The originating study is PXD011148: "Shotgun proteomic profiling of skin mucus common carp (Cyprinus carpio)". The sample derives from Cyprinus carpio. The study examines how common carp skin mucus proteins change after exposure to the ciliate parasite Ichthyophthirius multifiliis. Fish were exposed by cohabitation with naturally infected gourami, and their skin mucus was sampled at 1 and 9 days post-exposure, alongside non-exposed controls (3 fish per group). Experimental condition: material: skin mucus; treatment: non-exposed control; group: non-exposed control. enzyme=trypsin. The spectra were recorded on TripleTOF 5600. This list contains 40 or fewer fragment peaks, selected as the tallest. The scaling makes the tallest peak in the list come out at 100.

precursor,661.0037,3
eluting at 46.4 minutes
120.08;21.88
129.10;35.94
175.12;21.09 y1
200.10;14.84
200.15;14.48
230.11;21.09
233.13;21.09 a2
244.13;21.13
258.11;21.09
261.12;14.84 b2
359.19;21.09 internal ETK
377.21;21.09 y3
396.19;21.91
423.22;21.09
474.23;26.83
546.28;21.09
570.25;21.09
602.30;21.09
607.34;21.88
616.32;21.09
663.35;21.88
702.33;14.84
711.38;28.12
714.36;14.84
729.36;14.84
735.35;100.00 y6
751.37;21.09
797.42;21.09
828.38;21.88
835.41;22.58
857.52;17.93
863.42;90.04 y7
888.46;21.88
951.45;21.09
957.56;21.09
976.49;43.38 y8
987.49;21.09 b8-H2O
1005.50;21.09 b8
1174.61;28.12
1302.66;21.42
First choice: M(+15.99)LETKWSLLQEQTTTR [good, 90%]
Backbone bonds with an ion: 6 of 15
Neutral mass: 1979.989 Da